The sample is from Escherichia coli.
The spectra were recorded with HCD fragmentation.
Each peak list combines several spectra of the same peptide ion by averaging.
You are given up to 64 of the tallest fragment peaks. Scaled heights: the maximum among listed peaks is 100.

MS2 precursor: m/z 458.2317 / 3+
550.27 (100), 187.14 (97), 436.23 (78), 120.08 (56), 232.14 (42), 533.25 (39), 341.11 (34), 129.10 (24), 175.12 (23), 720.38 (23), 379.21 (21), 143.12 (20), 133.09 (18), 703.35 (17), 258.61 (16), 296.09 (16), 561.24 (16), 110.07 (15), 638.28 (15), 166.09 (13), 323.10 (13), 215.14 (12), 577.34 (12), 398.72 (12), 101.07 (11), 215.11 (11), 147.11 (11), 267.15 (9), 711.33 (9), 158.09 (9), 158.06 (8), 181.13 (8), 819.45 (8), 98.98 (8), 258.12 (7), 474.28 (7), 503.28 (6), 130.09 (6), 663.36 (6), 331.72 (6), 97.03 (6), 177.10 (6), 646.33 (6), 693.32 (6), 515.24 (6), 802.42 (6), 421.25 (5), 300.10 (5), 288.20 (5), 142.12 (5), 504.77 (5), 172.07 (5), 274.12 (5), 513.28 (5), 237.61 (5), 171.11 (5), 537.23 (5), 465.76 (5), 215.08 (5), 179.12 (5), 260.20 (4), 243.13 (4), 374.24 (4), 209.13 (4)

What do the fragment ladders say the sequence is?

The precursor at m/z 458.2317, charge 3+, has a neutral mass of 1371.673 Da.

The y-ion series, read from the C-terminus, with a start of 19.018 (water plus a proton):
y1 175.12: +156.10 = R
y2 232.14: +57.02 = G
y3 379.21: +147.07 = F
y4 436.23: +57.02 = G
y5 550.27: +114.04 = N
y6 663.36: +113.09 = L/I
y7 720.38: +57.02 = G
y8 819.45: +99.07 = V
Interval from the last y ion to the full peptide (MH+): 553.23 = a gap, not read here

Combined: (553.23 Da)VGLNGFGR. These steps give only the mass of each gap. Each L may be isoleucine.

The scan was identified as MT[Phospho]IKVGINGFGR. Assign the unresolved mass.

553.23: MT[Phospho]IK, 553.234 by calculation
Whole peptide: calculated 1371.673 Da, measured 1371.673.

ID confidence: 99%
Ion assignments: 175.12 [y1] | 232.14 [y2] | 379.21 [y3] | 436.23 [y4] | 550.27 [y5] | 663.36 [y6] | 720.38 [y7] | 819.45 [y8] | 474.28 [y9 2+] | 158.09 [y1-NH3] | 215.11 [y2-NH3] | 533.25 [y5-NH3] | 646.33 [y6-NH3] | 703.35 [y7-NH3] | 802.42 [y8-NH3] | 465.76 [y9-NH3 2+] | 143.12 [internal GI-CO] | 171.11 [internal GI] | 172.07 [internal NG] | 120.08 [F immonium]